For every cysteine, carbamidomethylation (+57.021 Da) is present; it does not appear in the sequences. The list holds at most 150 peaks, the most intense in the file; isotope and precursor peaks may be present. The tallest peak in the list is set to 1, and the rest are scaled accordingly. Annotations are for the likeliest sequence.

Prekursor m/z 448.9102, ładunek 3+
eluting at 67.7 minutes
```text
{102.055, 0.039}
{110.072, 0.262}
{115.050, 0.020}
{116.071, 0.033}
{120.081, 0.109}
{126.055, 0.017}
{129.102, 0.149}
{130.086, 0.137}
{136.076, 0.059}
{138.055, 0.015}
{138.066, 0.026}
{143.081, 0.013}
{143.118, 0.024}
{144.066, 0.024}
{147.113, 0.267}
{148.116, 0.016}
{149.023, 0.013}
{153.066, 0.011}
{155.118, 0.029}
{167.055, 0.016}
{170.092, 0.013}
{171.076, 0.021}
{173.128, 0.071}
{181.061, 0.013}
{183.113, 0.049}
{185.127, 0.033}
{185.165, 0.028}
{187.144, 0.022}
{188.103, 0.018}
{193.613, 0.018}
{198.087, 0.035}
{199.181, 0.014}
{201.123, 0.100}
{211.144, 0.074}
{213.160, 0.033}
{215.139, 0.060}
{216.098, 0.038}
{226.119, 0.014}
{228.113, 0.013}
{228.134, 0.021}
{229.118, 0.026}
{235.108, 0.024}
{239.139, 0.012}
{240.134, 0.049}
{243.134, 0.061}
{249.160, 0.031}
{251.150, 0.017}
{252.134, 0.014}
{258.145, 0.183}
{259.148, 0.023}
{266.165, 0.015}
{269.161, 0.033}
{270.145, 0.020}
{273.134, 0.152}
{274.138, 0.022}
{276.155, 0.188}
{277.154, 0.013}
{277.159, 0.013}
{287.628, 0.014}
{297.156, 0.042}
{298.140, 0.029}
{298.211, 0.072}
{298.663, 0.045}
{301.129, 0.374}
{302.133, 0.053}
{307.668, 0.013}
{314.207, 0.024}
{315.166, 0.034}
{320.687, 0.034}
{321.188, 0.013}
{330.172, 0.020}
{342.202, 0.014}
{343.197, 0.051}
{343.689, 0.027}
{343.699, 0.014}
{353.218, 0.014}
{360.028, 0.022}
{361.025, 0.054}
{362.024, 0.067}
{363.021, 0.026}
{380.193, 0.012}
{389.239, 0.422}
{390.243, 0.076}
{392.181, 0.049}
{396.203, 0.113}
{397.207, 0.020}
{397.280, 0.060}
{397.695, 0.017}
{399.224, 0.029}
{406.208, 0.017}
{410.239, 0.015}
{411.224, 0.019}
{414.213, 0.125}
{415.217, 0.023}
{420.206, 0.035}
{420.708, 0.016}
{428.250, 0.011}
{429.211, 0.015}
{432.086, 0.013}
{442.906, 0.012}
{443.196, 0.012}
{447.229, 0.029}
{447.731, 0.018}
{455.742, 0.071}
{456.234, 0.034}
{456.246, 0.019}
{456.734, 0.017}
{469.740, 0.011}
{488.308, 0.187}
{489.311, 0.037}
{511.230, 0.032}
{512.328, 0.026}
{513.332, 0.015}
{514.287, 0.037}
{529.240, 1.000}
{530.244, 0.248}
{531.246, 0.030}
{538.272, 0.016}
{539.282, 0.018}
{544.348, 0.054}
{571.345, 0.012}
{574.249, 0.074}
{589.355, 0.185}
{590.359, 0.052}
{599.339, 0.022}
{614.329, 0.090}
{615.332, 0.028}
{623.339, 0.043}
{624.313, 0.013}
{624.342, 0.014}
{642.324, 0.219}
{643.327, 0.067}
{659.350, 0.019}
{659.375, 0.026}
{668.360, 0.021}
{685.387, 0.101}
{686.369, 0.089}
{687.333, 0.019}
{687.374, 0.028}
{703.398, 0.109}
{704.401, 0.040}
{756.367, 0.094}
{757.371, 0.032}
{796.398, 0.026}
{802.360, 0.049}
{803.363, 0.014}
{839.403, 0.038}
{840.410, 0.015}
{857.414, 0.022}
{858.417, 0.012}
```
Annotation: 529.240 = b4; 389.239 = y3; 301.129 = b2; 147.113 = y1; 110.072 = Imm-H; 530.244 = b4 isotope; 642.324 = b5; 276.155 = y2; 488.308 = y4; 589.355 = y5; 258.145 = y2-H2O; 273.134 = a2; 129.102 = y1-H2O; 130.086 = y1-NH3; 414.213 = b3; 396.203 = b3-H2O; 703.398 = y6; 685.387 = y6-H2O; 201.123 = internal TV; 756.367 = b6; 614.329 = a5; 686.369 = y6-NH3; 390.243 = y3 isotope; 173.128 = internal TV-CO; 643.327 = b5 isotope; 243.134 = internal LE; 215.139 = internal LE-CO; 136.076 = Imm-Y; 302.133 = b2 isotope; 590.359 = y5 isotope; 343.197 = y6-H2O^2+; 183.113 = internal TV-H2O; 392.181 = internal YLD; 297.156 = internal NTV-H2O; 704.401 = y6 isotope; 102.055 = Imm-E; 216.098 = internal NT; 839.403 = b7-H2O; 489.311 = y4 isotope; 514.287 = y9-NH3^2+; 420.206 = b7-H2O^2+; 198.087 = internal NT-H2O; 315.166 = internal NTV; 213.160 = internal VL; 757.371 = b6 isotope; 511.230 = b4-H2O; 249.160 = internal YL-CO; 531.246 = b4 2nd isotope; 687.374 = y6-NH3 isotope; 615.332 = a5 isotope; 185.165 = internal VL-CO; 343.689 = y6-NH3^2+; 229.118 = internal LD; 314.207 = internal TVL; 415.217 = b3 isotope; 259.148 = y2-H2O isotope; 274.138 = a2 isotope; 857.414 = b7; 228.134 = internal IN; 397.207 = b3-H2O isotope; 456.246 = internal LDIN; 188.103 = internal NT-CO; 420.708 = b7-H2O^2+ isotope; 148.116 = y1 isotope; 840.410 = b7-H2O isotope; 429.211 = b7^2+; 342.202 = internal LDI; 343.699 = y6-H2O^2+ isotope; 277.159 = y2 isotope; 277.154 = internal YL; 624.313 = b5-H2O; 571.345 = y5-H2O; 442.906 = parent-H2O^3+; 858.417 = b7 isotope; 469.740 = b8-H2O^2+; 428.250 = internal INTV
Shortlist:
1. HYLDINTVLEK [99%]
PTMs: none | Chemical formula: C61H97N15O19 | Precursor error: +0.2 ppm | Intensity explained: 76% | Bond coverage: 9 of 10 | Protein: E3 ubiquitin-protein ligase RNF213 (RNF213, Q63HN8) | Location: 3172-3182

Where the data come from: The sample was prepared from Homo sapiens. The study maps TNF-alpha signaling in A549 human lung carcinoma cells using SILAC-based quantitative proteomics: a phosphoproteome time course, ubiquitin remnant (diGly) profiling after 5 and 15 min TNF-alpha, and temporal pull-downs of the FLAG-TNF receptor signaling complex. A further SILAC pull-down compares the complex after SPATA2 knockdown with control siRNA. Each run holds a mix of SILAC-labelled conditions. Sample details: strain: A549; material: cells; treatment: TNF-alpha; extract: diGly ubiquitin remnant enrichment, SCX fractionation; method: SILAC labelling; fraction: 2. Protein cleavage by trypsin. MS2 fragmentation method: HCD.